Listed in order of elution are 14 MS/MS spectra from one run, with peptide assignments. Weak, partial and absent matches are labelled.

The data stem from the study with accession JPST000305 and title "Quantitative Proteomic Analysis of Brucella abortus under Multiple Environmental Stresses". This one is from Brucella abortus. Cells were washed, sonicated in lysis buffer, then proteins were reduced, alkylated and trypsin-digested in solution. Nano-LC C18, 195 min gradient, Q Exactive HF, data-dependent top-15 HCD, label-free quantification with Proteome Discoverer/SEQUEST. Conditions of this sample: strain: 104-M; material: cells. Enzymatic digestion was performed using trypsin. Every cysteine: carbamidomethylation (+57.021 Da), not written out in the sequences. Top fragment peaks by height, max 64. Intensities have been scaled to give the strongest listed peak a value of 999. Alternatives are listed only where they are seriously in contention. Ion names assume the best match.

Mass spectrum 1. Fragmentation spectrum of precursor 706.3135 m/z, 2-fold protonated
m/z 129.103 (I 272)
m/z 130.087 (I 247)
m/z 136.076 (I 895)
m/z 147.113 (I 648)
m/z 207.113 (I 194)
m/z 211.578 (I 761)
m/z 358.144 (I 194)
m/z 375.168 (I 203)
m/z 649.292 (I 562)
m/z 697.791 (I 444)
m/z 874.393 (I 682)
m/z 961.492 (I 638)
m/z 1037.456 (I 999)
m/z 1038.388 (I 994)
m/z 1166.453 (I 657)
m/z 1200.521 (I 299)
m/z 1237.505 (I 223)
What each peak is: y(1)-H2O at 129.103, y(1)-NH3 at 130.087, imm(Y) at 136.076, y(1) at 147.113, b(3)-NH3 at 358.144, b(3) at 375.168, y(10)^2 at 649.292, parent-NH3^2 at 697.791, y(7) at 874.393, y(8) at 1037.456, b(8) at 1038.388, b(9) at 1166.453, y(9) at 1200.521
Putative peptide: NPYYYEADQVK with a sodium ion in place of a proton (+21.982 Da) (unlocalised)
Estimated probability: 90%
Observed mass: 1410.612 Da

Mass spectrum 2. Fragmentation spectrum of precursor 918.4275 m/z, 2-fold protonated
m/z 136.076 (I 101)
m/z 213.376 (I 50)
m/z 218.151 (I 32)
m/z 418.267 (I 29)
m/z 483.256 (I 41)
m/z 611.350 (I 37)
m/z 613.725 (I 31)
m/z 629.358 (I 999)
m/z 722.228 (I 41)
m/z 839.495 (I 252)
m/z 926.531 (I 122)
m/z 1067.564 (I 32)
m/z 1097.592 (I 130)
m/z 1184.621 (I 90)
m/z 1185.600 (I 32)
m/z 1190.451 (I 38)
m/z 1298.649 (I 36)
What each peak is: imm(Y) at 136.076, y(2) at 218.151, y(4) at 418.267, int(PGGSLA) at 483.256, y(7)-H2O at 611.350, y(7) at 629.358, b(7)-NH3 at 722.228, y(9) at 839.495, y(10) at 926.531, y(12) at 1097.592, y(13) at 1184.621, b(12)-NH3 at 1190.451, y(14) at 1298.649
Putative peptide: GSYDDNSGNSPIPGGSLAK
Estimated probability: 90%
PTMs: none; Observed mass: 1834.840 Da

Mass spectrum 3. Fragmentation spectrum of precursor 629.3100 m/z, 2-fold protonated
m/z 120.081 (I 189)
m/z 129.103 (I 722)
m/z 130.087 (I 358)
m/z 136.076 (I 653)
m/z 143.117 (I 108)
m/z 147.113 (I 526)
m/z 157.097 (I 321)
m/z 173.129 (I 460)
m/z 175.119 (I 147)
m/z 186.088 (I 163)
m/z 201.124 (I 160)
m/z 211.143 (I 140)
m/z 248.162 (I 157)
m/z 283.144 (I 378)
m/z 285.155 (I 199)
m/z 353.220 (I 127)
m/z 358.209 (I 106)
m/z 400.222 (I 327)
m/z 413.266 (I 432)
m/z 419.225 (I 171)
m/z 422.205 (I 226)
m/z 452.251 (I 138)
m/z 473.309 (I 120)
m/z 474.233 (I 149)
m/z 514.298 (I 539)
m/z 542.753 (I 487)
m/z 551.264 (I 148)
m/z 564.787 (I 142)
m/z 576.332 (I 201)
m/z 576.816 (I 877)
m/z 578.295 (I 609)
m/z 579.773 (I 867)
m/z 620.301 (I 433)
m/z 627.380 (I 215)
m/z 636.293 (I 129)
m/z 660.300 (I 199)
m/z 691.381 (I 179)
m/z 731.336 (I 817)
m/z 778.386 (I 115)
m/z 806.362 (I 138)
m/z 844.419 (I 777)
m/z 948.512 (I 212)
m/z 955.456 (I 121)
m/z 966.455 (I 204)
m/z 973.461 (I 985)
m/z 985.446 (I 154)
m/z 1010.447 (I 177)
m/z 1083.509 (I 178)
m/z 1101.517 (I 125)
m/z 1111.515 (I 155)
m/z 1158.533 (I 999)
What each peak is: imm(F) at 120.081, a(2) at 129.103, y(1)-NH3 at 130.087, y(1) at 147.113, b(2) at 157.097, int(GQ) at 186.088, y(2) at 248.162, b(3) at 285.155, y(4) at 452.251, y(10)-NH3^2 at 542.753, y(10)^2 at 551.264, y(11)^2 at 579.773, parent-H2O^2 at 620.301, y(6) at 660.300, y(7) at 731.336, b(8) at 806.362, y(8) at 844.419, y(9)-H2O at 955.456, y(9) at 973.461, b(10) at 1010.447, y(10)-H2O at 1083.509, y(10) at 1101.517, b(11) at 1111.515, y(11) at 1158.533
Putative peptide: VGQELAGEFGTK with a sodium ion in place of a proton (+21.982 Da) (unlocalised)
Estimated probability: 90%
Observed mass: 1256.605 Da

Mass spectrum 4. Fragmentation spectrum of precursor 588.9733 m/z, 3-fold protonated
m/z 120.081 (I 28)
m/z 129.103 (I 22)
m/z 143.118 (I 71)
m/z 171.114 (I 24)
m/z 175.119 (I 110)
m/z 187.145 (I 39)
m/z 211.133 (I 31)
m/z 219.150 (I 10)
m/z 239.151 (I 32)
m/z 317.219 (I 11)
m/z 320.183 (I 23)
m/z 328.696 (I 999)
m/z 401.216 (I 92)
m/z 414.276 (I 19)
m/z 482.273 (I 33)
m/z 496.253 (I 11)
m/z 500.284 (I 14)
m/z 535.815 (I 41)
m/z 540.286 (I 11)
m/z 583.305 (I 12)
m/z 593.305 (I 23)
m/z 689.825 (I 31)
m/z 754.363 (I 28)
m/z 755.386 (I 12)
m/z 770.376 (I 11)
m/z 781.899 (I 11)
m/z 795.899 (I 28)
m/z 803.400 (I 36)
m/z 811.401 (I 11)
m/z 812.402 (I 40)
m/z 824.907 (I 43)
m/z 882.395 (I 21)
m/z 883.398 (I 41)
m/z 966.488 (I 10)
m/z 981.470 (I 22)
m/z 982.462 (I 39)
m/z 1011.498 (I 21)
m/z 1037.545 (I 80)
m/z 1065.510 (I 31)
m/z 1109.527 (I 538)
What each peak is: nothing assigned
Putative peptide: unidentified
Observed mass: 1763.898 Da

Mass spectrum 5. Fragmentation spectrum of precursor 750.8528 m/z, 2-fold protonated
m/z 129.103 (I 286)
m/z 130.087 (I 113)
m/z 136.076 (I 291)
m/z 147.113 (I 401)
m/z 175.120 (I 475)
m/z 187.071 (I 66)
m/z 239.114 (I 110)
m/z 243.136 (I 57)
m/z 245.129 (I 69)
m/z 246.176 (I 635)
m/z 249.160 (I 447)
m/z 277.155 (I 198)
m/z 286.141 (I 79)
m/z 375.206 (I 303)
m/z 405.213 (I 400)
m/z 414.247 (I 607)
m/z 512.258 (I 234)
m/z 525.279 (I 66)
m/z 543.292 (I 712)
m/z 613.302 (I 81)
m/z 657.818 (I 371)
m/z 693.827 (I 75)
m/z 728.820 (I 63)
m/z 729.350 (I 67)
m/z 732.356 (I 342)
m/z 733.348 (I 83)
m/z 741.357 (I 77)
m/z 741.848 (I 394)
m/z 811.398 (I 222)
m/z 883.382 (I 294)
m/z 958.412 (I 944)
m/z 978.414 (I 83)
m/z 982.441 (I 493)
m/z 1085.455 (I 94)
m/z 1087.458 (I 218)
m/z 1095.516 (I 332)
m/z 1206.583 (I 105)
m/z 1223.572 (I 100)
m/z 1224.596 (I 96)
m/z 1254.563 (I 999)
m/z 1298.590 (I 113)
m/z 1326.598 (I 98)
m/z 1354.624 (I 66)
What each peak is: nothing assigned
Putative peptide: unassigned
Observed mass: 1499.691 Da

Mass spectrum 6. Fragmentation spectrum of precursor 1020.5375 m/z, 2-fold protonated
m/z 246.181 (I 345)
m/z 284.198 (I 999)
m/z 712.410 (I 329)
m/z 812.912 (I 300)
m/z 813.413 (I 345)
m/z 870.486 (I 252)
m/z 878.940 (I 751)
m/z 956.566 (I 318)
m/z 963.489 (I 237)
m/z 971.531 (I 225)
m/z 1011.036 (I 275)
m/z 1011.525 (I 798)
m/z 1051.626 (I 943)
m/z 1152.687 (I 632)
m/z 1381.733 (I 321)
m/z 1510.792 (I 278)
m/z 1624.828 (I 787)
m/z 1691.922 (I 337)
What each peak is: y(2) at 246.181, b(3) at 284.198, y(15)^2 at 812.912, y(15)^2 13C at 813.413, y(18)^2 at 963.489, parent-H2O^2 at 1011.036, parent-NH3^2 at 1011.525, y(10) at 1051.626, y(11) at 1152.687, y(13) at 1381.733, y(14) at 1510.792, y(15) at 1624.828
Putative peptide: LGIMNENDTPRPSGPTLVK via the M+1 peak
Estimated probability: 90%
PTMs: none; Observed mass: 2039.060 Da (M+1 peak)

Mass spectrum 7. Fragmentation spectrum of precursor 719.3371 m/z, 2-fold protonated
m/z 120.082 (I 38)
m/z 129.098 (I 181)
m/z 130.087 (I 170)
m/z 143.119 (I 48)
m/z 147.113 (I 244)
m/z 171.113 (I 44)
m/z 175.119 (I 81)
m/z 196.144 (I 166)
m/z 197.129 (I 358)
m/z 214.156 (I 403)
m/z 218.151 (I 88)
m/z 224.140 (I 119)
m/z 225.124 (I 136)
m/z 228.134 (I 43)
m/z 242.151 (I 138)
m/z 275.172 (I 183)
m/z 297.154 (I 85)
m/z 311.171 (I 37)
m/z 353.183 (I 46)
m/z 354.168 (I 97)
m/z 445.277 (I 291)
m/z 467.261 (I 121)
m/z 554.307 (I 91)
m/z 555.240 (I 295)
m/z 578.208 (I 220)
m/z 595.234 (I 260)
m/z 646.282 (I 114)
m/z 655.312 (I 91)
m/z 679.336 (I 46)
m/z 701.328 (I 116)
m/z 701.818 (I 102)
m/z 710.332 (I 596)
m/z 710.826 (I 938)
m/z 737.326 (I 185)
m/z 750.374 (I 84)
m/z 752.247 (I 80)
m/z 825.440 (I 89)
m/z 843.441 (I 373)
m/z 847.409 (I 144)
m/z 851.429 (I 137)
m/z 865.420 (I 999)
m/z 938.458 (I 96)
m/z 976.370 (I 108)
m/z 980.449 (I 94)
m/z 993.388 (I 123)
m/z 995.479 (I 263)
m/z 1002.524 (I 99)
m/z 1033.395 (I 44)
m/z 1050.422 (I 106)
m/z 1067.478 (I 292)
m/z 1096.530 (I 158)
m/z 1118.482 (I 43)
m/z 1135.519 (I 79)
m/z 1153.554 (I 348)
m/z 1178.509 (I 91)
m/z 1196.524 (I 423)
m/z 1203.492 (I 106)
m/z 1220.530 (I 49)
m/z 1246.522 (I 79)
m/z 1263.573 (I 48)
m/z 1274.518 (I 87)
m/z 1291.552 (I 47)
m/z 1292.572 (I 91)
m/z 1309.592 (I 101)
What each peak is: y(1)-NH3 at 130.087, int(GI-CO) at 143.119, y(1) at 147.113, int(GI) at 171.113, a(2) at 214.156, y(2) at 218.151, b(2)-H2O at 224.140, b(2)-NH3 at 225.124, int(GIG) at 228.134, b(2) at 242.151, y(3) at 275.172, b(3)-H2O at 353.183, b(3)-NH3 at 354.168, y(5) at 445.277, b(5)-NH3 at 578.208, b(5) at 595.234, y(12)^2 at 655.312, parent-H2O^2 at 710.332, parent-NH3^2 at 710.826, y(8)-H2O at 825.440, y(8) at 843.441, b(8)-NH3 at 976.370, y(9) at 980.449, b(8) at 993.388, b(9)-NH3 at 1033.395, b(9) at 1050.422, y(10) at 1067.478, y(11)-H2O at 1178.509, y(11) at 1196.524, b(11)-NH3 at 1203.492, b(11) at 1220.530, a(12) at 1263.573, b(12)-NH3 at 1274.518, b(12) at 1291.552, y(12)-NH3 at 1292.572, y(12) at 1309.592
Putative peptide: QLESDPWDGIGAK with a sodium ion in place of a proton (+21.982 Da); the site is not settled
Estimated probability: 90%
Observed mass: 1436.660 Da

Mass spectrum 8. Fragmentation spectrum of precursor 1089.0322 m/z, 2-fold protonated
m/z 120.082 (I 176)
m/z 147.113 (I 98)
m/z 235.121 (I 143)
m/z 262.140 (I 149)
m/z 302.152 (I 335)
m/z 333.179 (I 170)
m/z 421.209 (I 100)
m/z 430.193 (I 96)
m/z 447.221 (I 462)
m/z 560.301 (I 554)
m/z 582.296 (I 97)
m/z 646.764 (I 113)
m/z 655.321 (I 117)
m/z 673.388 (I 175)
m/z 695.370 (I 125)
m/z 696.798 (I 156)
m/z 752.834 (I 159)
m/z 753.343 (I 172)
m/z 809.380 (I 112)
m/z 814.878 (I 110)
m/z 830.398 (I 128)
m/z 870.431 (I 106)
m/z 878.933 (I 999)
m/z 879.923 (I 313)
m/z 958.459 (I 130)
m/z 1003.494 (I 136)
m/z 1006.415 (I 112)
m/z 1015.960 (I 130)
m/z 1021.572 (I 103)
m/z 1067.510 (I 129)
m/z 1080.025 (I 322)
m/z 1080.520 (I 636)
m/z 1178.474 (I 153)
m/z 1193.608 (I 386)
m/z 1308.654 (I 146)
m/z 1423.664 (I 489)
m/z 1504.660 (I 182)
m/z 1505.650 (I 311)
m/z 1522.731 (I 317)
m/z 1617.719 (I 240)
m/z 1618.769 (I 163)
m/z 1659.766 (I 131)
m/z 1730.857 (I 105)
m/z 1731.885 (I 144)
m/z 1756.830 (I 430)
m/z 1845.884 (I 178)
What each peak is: imm(F) at 120.082, y(1) at 147.113, int(PH) at 235.121, y(2) at 262.140, b(3)-H2O at 302.152, y(3) at 333.179, b(4) at 421.209, y(4)-NH3 at 430.193, y(4) at 447.221, y(5) at 560.301, b(12)^2 at 646.764, b(6) at 655.321, y(6) at 673.388, b(14)^2 at 752.834, b(15)^2 at 809.380, y(15)^2 at 830.398, y(16)-NH3^2 at 870.431, y(16)^2 at 878.933, b(18)^2 at 958.459, b(19)^2 at 1015.960, parent-H2O^2 at 1080.025, parent-NH3^2 at 1080.520, b(11) at 1178.474, y(11) at 1193.608, y(12) at 1308.654, y(13) at 1423.664, b(14) at 1504.660, y(14) at 1522.731, y(15) at 1659.766, b(16) at 1730.857, y(16) at 1756.830
Putative peptide: ATFTPHVDDGDNVIIINADK and a sodium ion in place of a proton (+21.982 Da), position not fixed by the fragments
Estimated probability: 90%
Observed mass: 2176.050 Da

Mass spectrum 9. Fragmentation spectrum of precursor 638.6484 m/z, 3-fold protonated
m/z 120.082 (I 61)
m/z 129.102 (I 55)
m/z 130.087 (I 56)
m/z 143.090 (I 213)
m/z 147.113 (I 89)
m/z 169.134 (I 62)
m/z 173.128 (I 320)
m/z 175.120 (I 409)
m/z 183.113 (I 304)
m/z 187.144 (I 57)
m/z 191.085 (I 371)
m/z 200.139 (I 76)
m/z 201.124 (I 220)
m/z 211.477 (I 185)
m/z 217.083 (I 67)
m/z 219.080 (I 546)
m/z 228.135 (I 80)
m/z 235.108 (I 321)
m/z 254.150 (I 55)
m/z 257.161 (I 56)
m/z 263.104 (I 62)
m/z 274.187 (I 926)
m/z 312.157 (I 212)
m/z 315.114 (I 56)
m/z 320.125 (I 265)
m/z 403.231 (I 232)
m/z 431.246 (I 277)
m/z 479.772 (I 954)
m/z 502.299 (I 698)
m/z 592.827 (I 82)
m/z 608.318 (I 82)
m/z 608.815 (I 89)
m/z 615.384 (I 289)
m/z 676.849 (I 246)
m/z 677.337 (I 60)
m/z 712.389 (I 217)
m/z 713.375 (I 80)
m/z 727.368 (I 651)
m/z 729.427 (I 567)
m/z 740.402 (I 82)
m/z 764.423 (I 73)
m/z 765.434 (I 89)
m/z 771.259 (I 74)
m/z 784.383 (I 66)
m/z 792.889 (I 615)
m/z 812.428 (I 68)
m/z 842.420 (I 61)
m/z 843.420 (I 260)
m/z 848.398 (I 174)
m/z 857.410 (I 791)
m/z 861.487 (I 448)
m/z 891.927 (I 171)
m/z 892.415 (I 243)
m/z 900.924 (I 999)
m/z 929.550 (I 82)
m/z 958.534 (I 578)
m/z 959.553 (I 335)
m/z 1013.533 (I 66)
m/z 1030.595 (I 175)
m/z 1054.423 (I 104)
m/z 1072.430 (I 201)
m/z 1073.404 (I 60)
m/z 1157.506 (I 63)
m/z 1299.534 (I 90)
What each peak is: a(2) at 173.128, y(1) at 175.120, b(2)-H2O at 183.113, int(LN-CO) at 200.139, b(2) at 201.124, int(SE) at 217.083, int(LN) at 228.135, y(2)-NH3 at 257.161, y(2) at 274.187, b(3)-H2O at 312.157, y(3) at 403.231, y(4) at 502.299, y(5) at 615.384, y(12)^2 at 676.849, y(13)^2 at 727.368, y(6) at 729.427, y(14)-NH3^2 at 784.383, y(14)^2 at 792.889, y(15)-H2O^2 at 848.398, y(15)^2 at 857.410, y(16)-H2O^2 at 891.927, y(16)-NH3^2 at 892.415, y(16)^2 at 900.924, y(8) at 929.550, y(9) at 1030.595, b(10)-H2O at 1054.423, b(10) at 1072.430
Putative peptide: LSEMTNADTSLNIVEVR with a sodium ion in place of a proton (+21.982 Da); the site is not settled
Estimated probability: 90%
Observed mass: 1912.923 Da

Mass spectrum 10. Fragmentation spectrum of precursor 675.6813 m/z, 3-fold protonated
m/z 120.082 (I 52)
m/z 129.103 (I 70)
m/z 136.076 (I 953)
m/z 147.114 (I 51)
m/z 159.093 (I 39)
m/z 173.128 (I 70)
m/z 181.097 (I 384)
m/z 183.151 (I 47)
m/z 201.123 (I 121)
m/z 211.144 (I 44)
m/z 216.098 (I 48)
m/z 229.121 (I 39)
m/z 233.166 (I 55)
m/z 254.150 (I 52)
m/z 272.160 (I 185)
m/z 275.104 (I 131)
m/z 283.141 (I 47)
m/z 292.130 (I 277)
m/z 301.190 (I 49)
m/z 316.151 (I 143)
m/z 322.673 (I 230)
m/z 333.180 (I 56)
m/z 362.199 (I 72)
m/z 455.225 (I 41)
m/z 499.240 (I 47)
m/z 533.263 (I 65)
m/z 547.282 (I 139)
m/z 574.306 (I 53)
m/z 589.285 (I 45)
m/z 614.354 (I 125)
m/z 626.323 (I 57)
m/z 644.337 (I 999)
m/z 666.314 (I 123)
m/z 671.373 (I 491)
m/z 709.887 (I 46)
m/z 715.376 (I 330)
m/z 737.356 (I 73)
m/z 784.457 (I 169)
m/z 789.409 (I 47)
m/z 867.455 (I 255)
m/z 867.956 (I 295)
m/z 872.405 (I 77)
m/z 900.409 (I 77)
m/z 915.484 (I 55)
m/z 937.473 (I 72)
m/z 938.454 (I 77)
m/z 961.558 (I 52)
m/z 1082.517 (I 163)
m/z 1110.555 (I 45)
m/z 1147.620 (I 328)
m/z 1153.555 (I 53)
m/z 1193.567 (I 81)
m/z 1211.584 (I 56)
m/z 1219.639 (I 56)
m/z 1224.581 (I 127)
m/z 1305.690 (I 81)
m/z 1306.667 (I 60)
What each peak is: nothing assigned
Putative peptide: unknown
Observed mass: 2024.022 Da

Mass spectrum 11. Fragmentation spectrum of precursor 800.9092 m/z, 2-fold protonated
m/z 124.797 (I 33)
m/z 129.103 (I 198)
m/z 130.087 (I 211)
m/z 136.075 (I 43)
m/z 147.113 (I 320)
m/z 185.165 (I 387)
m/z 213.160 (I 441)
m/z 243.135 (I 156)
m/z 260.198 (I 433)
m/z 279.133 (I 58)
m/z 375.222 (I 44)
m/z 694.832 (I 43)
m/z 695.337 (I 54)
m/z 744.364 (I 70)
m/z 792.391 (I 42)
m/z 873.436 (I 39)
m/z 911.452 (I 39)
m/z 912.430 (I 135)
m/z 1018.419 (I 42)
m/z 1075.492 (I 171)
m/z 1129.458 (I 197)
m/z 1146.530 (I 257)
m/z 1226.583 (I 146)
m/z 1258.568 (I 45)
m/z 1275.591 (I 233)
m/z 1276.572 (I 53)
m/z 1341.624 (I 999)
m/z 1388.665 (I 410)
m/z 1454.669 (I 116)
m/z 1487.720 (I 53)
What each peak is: y(1)-H2O at 129.103, y(1)-NH3 at 130.087, imm(Y) at 136.075, y(1) at 147.113, a(2) at 185.165, b(2) at 213.160, int(LE) at 243.135, y(2) at 260.198, y(3) at 375.222, y(12)^2 at 694.832, y(12)^2 13C at 695.337, y(13)^2 at 744.364, parent-NH3^2 at 792.391, y(8) at 912.430, y(9) at 1075.492, y(10) at 1146.530, b(11) at 1226.583, y(11)-NH3 at 1258.568, y(11) at 1275.591, b(12) at 1341.624, y(12) at 1388.665, y(13) at 1487.720
Putative peptide: IVLEAYGLTEDDIK with a sodium ion in place of a proton (+21.982 Da) (unlocalised)
Estimated probability: 90%
Observed mass: 1599.804 Da

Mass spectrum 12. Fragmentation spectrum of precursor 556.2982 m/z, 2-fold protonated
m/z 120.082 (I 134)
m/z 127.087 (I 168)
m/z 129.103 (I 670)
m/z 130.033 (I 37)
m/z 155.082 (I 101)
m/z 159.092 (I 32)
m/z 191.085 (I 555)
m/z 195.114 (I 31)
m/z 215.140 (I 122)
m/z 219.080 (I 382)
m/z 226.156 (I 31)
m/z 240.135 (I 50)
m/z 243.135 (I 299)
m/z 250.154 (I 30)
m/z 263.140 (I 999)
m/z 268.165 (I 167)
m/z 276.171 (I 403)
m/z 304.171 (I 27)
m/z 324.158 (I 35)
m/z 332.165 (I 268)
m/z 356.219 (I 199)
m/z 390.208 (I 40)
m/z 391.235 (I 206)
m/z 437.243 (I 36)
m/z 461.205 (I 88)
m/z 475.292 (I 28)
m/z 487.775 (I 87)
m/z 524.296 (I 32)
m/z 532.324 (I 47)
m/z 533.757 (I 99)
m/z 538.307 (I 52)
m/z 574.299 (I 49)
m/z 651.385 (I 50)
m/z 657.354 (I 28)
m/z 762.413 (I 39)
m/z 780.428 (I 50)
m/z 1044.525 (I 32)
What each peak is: imm(F) at 120.082, b(2)-CH4SO at 155.082, a(2) at 191.085, int(LE-CO) at 215.140, b(2) at 219.080, int(KP) at 226.156, int(LE) at 243.135, y(2) at 263.140, b(3)-CH4SO at 268.165, int(FK) at 276.171, a(3) at 304.171, b(3) at 332.165, int(LEL) at 356.219, y(3) at 391.235, b(4) at 461.205, parent-CH4SO^2 at 524.296, y(4) at 538.307, b(5) at 574.299, y(5) at 651.385, y(6)-H2O at 762.413, y(6) at 780.428
Putative peptide: M[Oxidation]ALELFKPF
Estimated probability: 99%
PTMs: oxidation on M1; Observed mass: 1110.582 Da

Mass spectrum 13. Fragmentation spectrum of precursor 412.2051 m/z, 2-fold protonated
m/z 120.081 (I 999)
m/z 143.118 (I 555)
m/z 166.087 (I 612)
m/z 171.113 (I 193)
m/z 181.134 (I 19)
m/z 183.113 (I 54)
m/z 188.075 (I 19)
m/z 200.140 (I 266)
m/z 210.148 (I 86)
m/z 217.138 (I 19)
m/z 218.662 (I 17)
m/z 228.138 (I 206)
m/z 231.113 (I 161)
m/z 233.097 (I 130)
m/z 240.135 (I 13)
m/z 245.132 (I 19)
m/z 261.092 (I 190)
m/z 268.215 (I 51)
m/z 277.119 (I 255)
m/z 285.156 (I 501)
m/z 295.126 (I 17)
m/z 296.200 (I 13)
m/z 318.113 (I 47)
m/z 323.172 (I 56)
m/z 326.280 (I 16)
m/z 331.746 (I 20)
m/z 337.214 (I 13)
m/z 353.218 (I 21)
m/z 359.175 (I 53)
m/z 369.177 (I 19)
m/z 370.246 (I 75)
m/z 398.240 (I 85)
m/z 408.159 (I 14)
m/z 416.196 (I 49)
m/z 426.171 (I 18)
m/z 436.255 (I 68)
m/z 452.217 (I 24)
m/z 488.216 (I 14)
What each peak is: imm(F) at 120.081, a(2) at 143.118, y(1) at 166.087, b(2) at 171.113, int(IM-CO) at 217.138, int(ME-CO) at 233.097, int(IM) at 245.132, int(ME) at 261.092, y(2)-H2O at 277.119, b(3) at 285.156, y(2) at 295.126, int(NIM) at 359.175, a(4) at 370.246, b(4) at 398.240, y(3)-H2O at 408.159, y(3) at 426.171, int(NIME) at 488.216
Putative peptide: GINIMEF
Estimated probability: 95%
PTMs: none; Observed mass: 822.396 Da

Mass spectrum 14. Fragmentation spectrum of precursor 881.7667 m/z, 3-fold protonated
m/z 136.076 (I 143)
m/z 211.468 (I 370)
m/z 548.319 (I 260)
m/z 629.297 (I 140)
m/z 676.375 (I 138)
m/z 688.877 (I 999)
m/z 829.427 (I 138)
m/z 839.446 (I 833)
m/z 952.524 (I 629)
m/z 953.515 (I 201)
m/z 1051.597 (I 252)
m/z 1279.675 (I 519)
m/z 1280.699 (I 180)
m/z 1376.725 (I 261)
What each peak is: imm(Y) at 136.076, y(4) at 548.319, y(5) at 676.375, y(11)^2 at 688.877, y(6) at 839.446, y(7) at 952.524, y(8) at 1051.597, y(10) at 1279.675, y(11) at 1376.725
Putative peptide: AWQNQVDFYDPPMVIYQPIYR
Estimated probability: 90%
PTMs: none; Observed mass: 2642.278 Da